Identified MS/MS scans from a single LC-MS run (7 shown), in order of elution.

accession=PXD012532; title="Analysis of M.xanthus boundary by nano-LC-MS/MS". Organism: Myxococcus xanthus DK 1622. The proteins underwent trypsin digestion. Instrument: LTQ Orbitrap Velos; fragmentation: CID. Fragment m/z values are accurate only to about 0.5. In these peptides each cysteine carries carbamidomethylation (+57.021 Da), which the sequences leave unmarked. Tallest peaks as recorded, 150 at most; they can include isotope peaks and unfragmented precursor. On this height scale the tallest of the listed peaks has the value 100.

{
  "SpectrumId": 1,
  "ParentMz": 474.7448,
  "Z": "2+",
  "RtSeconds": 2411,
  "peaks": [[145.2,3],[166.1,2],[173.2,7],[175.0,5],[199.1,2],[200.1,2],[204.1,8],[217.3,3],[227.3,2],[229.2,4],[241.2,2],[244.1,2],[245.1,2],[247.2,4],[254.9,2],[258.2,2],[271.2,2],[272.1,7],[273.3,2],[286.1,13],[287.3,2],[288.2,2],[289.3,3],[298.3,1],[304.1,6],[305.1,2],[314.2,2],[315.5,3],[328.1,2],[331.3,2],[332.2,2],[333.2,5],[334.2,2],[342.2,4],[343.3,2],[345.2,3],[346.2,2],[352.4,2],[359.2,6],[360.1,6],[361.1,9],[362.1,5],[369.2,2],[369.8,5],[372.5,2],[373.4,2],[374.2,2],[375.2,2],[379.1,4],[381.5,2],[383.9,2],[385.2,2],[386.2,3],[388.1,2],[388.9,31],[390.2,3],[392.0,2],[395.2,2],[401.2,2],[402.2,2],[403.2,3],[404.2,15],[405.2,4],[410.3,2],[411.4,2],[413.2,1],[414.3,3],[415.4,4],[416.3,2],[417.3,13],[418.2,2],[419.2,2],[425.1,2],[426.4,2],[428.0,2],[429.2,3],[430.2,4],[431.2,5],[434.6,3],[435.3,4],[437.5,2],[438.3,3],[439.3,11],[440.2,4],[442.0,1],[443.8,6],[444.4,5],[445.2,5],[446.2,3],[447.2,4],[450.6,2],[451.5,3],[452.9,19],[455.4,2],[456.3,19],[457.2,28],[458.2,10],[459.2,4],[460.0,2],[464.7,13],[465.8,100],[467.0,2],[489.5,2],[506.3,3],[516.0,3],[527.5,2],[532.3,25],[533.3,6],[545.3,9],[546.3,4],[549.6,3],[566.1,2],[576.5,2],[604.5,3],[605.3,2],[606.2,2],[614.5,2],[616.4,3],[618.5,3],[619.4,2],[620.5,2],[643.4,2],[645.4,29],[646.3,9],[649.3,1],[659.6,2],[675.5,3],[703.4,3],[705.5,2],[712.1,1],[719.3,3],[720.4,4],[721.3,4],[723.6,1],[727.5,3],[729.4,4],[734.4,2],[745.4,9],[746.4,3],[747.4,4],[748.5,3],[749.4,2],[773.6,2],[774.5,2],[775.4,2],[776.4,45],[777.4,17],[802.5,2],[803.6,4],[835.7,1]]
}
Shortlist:
  ATMLQAEGK 0.99
Monoisotopic mass: 947.4746 Da
Neutral mass: 947.475 Da
Ion assignments: b2 (173.2), y2 (204.1), b3-H2O (286.1), b3 (304.1), y3 (333.2), y4-H2O (386.2), y7²⁺ (388.9), y4 (404.2), y4 M+1 (405.2), b4 (417.3), b4 M+1 (418.2), y8²⁺ (439.3), precursor-H2O²⁺ (465.8), y5 (532.3), y5 M+1 (533.3), b5 (545.3), b5 M+1 (546.3), b6 (616.4), y6 (645.4), y6 M+1 (646.3), b7 (745.4), b7 M+1 (746.4), y7 (776.4), y7 M+1 (777.4)

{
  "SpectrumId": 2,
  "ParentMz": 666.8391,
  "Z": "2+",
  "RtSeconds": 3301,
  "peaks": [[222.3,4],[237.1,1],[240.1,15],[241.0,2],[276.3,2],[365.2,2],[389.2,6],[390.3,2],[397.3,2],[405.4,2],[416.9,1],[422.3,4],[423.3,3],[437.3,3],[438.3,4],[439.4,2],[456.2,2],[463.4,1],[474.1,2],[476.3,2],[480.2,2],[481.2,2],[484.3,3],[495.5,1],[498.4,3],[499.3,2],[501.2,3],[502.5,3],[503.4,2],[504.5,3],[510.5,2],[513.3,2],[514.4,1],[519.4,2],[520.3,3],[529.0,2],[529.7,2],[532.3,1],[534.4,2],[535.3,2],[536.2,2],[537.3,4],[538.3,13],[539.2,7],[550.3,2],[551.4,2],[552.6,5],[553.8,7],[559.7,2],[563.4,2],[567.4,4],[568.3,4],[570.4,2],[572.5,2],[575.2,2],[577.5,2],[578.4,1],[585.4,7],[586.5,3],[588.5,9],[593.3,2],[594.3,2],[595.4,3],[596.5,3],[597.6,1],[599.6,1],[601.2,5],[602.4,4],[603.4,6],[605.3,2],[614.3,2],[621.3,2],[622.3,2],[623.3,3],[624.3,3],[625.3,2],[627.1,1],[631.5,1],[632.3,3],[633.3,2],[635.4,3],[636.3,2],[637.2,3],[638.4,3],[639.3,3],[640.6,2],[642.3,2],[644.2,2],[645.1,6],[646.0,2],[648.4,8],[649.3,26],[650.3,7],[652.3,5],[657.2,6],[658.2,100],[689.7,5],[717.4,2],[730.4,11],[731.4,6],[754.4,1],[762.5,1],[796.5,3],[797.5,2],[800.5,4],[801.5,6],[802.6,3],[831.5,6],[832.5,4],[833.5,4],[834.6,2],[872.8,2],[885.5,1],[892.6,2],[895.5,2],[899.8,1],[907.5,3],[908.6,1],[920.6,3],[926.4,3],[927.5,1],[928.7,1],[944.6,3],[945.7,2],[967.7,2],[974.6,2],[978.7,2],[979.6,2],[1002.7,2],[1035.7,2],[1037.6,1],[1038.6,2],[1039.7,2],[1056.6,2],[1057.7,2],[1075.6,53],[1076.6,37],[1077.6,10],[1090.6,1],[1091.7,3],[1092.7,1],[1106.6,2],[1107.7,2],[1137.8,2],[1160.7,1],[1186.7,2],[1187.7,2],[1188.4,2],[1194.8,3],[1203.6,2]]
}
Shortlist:
  EKPFTPEDLEK 0.99
Monoisotopic mass: 1331.6609 Da
Neutral mass: 1331.664 Da
Ion assignments: b2-H2O (240.1), y3 (389.2), y3 M+1 (390.3), b4-H2O (484.3), b4 (502.5), y9²⁺ (538.3), b5-H2O (585.4), b5-H2O M+1 (586.5), b5 (603.4), precursor-H2O²⁺ (658.2), y6 (730.4), y6 M+1 (731.4), a7 (801.5), y7 (831.5), y7 M+1 (832.5), b8-H2O (926.4), b8 (944.6), b8 M+1 (945.7), y9 (1075.6), y9 M+1 (1076.6), y10 (1203.6)

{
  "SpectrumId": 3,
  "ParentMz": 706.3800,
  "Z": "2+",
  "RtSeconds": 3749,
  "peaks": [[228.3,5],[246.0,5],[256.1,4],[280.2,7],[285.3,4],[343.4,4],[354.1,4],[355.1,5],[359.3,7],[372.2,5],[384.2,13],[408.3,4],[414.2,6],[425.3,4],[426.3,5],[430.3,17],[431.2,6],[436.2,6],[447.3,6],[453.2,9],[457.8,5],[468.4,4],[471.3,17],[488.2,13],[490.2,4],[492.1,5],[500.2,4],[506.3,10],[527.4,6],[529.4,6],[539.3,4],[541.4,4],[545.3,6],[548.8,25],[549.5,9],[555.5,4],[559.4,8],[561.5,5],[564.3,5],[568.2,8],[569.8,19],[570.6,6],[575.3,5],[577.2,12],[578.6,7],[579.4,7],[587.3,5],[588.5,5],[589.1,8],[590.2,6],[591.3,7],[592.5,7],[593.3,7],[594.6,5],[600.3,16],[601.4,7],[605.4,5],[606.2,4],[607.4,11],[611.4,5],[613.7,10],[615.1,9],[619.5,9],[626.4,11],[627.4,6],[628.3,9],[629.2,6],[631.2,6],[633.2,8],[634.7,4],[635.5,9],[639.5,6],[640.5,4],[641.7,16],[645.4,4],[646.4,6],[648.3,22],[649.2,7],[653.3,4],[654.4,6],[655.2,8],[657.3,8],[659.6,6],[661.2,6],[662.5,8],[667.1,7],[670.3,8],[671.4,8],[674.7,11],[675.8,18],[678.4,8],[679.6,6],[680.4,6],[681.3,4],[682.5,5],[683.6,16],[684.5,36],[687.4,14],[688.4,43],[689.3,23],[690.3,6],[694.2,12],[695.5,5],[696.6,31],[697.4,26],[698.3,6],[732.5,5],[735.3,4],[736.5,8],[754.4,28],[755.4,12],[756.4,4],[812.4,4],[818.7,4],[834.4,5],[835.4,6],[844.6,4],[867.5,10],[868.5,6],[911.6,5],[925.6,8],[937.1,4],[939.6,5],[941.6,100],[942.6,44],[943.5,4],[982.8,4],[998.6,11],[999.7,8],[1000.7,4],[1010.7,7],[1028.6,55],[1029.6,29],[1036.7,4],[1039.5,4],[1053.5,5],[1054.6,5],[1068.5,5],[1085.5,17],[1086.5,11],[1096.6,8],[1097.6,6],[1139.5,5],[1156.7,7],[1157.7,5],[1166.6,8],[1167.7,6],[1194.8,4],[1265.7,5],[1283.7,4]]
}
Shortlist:
  VGVQSPEDAVALAR 0.99
Monoisotopic mass: 1410.7467 Da
Neutral mass: 1410.745 Da
Ion assignments: b3 (256.1), y3 (359.3), b4 (384.2), y4 (430.3), y4 M+1 (431.2), b5-H2O (453.2), b5 (471.3), y5 (529.4), y6 (600.3), y6 M+1 (601.4), y12²⁺ (628.3), b8 (812.4), y9 (941.6), y9 M+1 (942.6), y10 (1028.6), y10 M+1 (1029.6), b11 (1053.5), b12 (1166.6), b12 M+1 (1167.7)

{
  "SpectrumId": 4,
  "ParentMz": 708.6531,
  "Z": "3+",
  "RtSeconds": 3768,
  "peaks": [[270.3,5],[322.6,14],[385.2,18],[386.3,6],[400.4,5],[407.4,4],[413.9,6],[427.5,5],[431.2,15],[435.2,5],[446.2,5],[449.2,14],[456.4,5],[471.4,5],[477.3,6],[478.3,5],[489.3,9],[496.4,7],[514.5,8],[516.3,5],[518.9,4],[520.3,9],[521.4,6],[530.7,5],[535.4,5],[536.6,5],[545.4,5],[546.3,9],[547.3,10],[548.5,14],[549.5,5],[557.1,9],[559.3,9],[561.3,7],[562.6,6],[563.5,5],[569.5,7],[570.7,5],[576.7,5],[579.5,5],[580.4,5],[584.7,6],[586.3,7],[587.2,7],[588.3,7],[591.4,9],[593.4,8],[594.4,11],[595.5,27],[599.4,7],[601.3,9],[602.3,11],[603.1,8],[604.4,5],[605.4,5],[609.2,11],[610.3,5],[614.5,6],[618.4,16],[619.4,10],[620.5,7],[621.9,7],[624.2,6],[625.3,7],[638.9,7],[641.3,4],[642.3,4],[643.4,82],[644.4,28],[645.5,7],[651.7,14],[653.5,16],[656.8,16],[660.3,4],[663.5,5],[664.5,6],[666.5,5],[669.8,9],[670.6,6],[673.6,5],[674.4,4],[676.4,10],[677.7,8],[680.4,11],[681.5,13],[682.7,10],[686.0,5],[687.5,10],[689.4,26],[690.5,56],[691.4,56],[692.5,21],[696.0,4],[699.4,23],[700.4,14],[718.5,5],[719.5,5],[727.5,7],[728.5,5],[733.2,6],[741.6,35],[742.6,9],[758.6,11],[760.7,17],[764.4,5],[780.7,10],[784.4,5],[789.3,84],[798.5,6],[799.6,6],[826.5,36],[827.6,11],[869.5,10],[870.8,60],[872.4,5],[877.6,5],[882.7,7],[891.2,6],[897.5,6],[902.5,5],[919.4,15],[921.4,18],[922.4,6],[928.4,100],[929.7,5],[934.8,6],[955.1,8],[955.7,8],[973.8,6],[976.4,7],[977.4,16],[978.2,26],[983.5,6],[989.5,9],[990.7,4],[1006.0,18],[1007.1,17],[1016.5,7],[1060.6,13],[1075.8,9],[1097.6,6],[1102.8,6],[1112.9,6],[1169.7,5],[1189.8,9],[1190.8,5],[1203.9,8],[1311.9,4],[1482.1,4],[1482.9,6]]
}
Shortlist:
  LGVDYGLTHSCYDPDAQGR 0.99
Monoisotopic mass: 2122.9378 Da
Neutral mass: 2122.937 Da
Ion assignments: b3 (270.3), b4 (385.2), b4 M+1 (386.3), y4 (431.2), a5 or y14-H2O³⁺ (520.3), y5 (546.3), b5 (548.5), b5 M+1 (549.5), b11-H2O²⁺ (593.4), b11²⁺ (602.3), b6 (605.4), y6-H2O (625.3), y6 (643.4), y6 M+1 (644.4), y11²⁺ (653.5), a7 (690.5), b7 (718.5), b13²⁺ (741.6), y13²⁺ (760.7), y14²⁺ (789.3), y15²⁺ (870.8), y8 (921.4), y8 M+1 (922.4), y17²⁺ (977.4), y18²⁺ (1006.0)

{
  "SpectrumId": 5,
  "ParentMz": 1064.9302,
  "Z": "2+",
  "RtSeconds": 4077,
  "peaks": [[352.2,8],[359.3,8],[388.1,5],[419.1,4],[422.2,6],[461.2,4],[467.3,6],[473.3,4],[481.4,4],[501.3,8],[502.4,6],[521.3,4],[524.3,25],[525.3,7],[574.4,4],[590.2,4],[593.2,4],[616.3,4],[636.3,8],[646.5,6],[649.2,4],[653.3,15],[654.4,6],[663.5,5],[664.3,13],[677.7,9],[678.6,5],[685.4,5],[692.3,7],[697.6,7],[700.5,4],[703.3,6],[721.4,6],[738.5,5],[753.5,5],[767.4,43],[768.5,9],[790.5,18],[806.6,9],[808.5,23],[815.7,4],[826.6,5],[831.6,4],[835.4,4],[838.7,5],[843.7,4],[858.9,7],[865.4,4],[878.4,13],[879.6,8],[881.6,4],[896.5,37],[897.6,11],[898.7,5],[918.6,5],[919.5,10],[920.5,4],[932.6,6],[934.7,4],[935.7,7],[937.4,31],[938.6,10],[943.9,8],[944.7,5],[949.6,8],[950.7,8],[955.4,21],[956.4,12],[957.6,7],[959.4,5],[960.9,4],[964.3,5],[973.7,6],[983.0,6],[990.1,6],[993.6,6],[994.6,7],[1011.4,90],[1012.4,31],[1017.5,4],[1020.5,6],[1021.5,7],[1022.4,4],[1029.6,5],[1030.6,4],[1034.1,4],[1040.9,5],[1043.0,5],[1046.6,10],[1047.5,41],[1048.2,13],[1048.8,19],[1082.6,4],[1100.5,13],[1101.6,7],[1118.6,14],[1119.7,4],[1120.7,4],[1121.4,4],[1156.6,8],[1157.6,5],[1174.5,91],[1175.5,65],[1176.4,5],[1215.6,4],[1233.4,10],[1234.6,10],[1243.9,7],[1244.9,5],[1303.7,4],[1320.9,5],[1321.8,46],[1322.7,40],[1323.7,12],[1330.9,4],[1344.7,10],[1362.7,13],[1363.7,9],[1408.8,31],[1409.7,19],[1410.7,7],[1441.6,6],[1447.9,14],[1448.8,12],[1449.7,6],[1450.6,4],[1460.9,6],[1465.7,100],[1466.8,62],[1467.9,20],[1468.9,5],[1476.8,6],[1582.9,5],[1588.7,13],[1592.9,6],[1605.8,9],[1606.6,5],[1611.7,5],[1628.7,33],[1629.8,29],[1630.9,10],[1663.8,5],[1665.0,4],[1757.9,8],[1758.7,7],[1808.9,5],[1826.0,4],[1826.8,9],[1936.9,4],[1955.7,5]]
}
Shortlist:
  LEEEYGSFYDENEGYER 0.99
Monoisotopic mass: 2127.8545 Da
Neutral mass: 2127.846 Da
Ion assignments: y3 (467.3), a4 (473.3), b4 (501.3), y4 (524.3), y4 M+1 (525.3), y5-NH3 or a5 (636.3), y5 (653.3), y5 M+1 (654.4), b5 (664.3), b6-H2O (703.3), b6 (721.4), y6 (767.4), y6 M+1 (768.5), b7-H2O (790.5), b7 (808.5), y7-H2O (878.4), y7 (896.5), y7 M+1 (897.6), b8-H2O (937.4), b8-H2O M+1 (938.6), y15²⁺ (943.9), b8 (955.4), b8 M+1 (956.4), y8 (1011.4), y8 M+1 (1012.4), b9-H2O (1100.5), b9-H2O M+1 (1101.6), b9 (1118.6), b9 M+1 (1119.7), y9 (1174.5), y9 M+1 (1175.5), b10-H2O (1215.6), b10 (1233.4), y10 (1321.8), y10 M+1 (1322.7), b11-H2O (1344.7), b11 (1362.7), b11 M+1 (1363.7), y11 (1408.8), y11 M+1 (1409.7), y12 (1465.7), y12 M+1 (1466.8), b12 (1476.8), b13-NH3 (1588.7), b13 (1605.8), y13-NH3 (1611.7), y13 (1628.7), y13 M+1 (1629.8), y14 (1757.9)

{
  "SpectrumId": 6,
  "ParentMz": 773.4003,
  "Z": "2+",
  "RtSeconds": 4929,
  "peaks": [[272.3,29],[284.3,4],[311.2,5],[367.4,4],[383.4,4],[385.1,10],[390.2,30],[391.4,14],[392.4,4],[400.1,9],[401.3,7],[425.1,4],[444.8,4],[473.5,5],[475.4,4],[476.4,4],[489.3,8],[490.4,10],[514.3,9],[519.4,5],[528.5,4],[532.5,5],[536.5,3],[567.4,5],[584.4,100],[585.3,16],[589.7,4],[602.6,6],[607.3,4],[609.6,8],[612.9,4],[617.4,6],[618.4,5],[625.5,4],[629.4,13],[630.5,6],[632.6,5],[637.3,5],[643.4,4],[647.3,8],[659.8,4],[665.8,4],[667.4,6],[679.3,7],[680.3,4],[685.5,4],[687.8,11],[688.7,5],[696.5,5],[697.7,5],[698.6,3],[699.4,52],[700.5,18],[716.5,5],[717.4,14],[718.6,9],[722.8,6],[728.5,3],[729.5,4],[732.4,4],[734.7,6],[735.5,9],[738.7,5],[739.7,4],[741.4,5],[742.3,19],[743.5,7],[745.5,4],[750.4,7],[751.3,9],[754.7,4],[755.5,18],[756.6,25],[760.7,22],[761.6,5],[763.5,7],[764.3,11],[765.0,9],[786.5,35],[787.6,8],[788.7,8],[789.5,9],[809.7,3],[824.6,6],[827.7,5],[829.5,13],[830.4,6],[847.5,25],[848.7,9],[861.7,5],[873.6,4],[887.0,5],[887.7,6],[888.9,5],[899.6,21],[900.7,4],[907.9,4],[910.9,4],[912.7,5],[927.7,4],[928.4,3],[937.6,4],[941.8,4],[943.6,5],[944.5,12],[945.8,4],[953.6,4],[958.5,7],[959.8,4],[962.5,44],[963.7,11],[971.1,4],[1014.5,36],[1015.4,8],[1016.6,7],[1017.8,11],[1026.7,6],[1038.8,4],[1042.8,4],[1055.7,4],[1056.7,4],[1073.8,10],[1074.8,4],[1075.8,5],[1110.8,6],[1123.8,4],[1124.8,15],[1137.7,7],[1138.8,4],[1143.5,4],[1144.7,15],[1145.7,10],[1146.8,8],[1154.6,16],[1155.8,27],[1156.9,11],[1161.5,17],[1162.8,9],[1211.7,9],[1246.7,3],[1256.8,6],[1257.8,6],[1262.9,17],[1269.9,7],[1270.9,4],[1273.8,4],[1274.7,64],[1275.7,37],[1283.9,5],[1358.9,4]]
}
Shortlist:
  GLITFDLSDPSQPR 0.99
Monoisotopic mass: 1544.7835 Da
Neutral mass: 1544.786 Da
Ion assignments: y2 (272.3), b3 (284.3), y3 (400.1), b5-H2O (514.3), y5-NH3 (567.4), y5 (584.4), y5 M+1 (585.3), b6-H2O (629.4), b6-H2O M+1 (630.5), b6 (647.3), y6 (699.4), y6 M+1 (700.5), precursor-H2O²⁺ (764.3), y7 (786.5), y7 M+1 (787.6), b8-H2O (829.5), b8-H2O M+1 (830.4), b8 (847.5), y8 (899.6), y8 M+1 (900.7), b9-H2O (944.5), b9 (962.5), b9 M+1 (963.7), y9 (1014.5), y9 M+1 (1015.4), y10 (1161.5), b12 (1274.7), b12 M+1 (1275.7)

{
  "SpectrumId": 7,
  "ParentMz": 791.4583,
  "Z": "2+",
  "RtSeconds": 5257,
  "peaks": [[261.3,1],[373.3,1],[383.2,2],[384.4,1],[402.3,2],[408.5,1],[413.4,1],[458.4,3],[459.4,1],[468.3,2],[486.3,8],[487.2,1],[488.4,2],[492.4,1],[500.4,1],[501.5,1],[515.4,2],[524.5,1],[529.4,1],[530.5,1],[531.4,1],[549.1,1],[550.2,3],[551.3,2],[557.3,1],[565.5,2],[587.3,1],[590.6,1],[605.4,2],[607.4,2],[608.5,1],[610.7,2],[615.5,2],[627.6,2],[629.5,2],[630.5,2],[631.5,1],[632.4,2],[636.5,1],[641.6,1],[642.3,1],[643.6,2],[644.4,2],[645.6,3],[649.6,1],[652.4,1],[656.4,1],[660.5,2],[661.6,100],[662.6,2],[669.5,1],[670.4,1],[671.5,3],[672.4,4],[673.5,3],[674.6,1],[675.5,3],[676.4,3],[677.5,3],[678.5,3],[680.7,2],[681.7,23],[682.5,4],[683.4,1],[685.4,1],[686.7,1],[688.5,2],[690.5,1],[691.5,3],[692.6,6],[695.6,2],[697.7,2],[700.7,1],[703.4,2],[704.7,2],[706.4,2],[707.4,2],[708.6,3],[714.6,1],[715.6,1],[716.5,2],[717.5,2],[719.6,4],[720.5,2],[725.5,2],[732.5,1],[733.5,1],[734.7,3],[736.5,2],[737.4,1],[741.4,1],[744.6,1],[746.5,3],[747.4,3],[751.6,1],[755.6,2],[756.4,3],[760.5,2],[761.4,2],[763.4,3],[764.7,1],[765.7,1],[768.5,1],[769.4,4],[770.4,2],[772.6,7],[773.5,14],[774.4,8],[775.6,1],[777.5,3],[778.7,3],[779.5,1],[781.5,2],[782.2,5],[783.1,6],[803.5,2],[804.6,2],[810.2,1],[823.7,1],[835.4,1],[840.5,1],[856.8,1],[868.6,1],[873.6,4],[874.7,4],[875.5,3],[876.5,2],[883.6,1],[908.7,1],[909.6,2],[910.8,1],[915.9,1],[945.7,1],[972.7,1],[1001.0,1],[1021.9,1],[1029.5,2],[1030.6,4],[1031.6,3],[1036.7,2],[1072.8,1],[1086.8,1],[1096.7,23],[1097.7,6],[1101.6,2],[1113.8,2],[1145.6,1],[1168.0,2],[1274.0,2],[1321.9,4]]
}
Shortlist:
  FLPGAPSGLLQVGGLR 0.90
Monoisotopic mass: 1580.9039 Da
Neutral mass: 1580.902 Da
Ion assignments: a5 (458.4), b5 (486.3), b5 M+1 (487.2), y14²⁺ (661.6), y11 (1096.7), y11 M+1 (1097.7), y14 (1321.9)